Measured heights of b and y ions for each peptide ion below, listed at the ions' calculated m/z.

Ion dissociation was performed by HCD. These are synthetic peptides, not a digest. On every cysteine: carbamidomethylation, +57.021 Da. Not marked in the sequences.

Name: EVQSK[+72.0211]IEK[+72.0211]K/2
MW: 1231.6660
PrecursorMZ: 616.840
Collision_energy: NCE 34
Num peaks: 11
147.113 314 y1
229.118 31 b2
357.177 34 b3
395.239 18 y5(2+)
444.209 68 b4
476.271 999 y3
589.356 699 y4
644.325 520 b5
757.409 34 b6
789.472 508 y5
1103.631 89 y8

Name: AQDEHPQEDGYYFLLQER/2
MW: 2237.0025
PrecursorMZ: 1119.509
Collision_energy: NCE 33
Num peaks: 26
175.119 191 y1
200.103 84 b2
304.162 42 y2
315.130 116 b3
432.220 61 y3
444.173 125 b4
545.304 97 y4
581.231 586 b5
658.388 92 y5
678.284 37 b6
805.457 56 y6
806.343 46 b7
829.396 73 y13(2+)
897.926 72 y14(2+)
935.385 31 b8
962.447 46 y15(2+)
968.520 101 y7
1050.412 94 b9
1131.583 50 y8
1188.605 455 y9
1270.497 67 b11
1303.632 152 y10
1432.674 178 y11
1560.733 109 y12
1580.629 31 b13
1657.786 999 y13

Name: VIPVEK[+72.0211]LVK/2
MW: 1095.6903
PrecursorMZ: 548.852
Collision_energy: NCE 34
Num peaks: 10
147.113 233 y1
213.160 184 b2
246.181 88 y2
359.265 68 y3
442.776 999 y7(2+)
559.381 130 y4
688.424 571 y5
738.440 151 b6
787.492 408 y6
884.545 959 y7

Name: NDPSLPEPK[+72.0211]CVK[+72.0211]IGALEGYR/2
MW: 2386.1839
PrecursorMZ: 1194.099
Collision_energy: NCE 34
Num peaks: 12
175.119 272 y1
230.077 500 b2
327.130 252 b3
395.204 328 y3
414.162 231 b4
527.246 329 b5
637.330 161 y5
708.367 116 y6
765.389 999 y7
878.473 479 y8
1078.589 659 y9
1177.658 442 y10

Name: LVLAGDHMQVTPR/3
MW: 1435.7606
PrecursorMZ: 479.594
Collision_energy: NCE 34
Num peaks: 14
175.119 967 y1
213.160 608 b2
272.172 296 y2
373.219 392 y3
434.727 481 y7(2+)
472.288 298 y4
492.240 102 y8(2+)
520.751 248 y9(2+)
556.269 800 y10(2+)
600.346 814 y5
612.811 601 y11(2+)
731.387 999 y6
868.446 300 y7
1040.494 293 y9

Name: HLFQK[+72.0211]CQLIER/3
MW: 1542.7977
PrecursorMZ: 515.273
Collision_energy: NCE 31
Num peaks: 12
175.119 999 y1
209.126 67 y3(2+)
251.150 579 b2
265.668 12 y4(2+)
304.162 407 y2
363.700 457 b5(2+)
398.219 355 b3
417.246 965 y3
526.277 498 b4
530.330 851 y4
658.388 795 y5
726.393 509 b5

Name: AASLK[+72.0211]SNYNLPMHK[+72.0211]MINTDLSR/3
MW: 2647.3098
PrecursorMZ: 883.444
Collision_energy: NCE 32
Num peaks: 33
143.081 387 b2
175.119 474 y1
230.114 633 b3
262.151 22 y2
272.160 72 b5(2+)
343.198 224 b4
375.235 492 y3
490.262 78 y4
543.314 168 b5
567.793 72 b10(2+)
591.310 145 y5
643.830 311 y10(2+)
705.353 296 y6
750.369 11 b13(2+)
757.876 999 y12(2+)
814.418 219 y13(2+)
818.437 381 y7
871.440 585 y14(2+)
907.452 24 b8
949.477 538 y8
952.971 243 y15(2+)
1009.993 175 y16(2+)
1053.509 739 y17(2+)
1134.579 525 b10
1149.593 194 y9
1153.567 749 y18(2+)
1210.109 221 y19(2+)
1253.625 151 y20(2+)
1286.652 79 y10
1417.693 30 y11
1514.745 494 y12
1627.829 37 y13
1741.872 9 y14

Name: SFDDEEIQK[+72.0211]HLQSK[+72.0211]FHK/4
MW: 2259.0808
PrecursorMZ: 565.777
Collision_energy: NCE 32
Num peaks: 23
147.113 694 y1
235.108 999 b2
284.172 355 y2
350.135 252 b3
359.698 220 y5(2+)
431.240 410 y3
475.593 294 y10(3+)
548.799 504 y8(2+)
594.204 63 b5
599.316 58 y13(3+)
648.857 675 y9(2+)
712.886 587 y10(2+)
718.388 345 y5
723.247 149 b6
769.428 599 y11(2+)
815.373 18 b13(2+)
833.949 551 y12(2+)
846.447 215 y6
898.471 435 y13(2+)
959.531 502 y7
1013.497 171 y15(2+)
1096.590 336 y8
1296.706 14 y9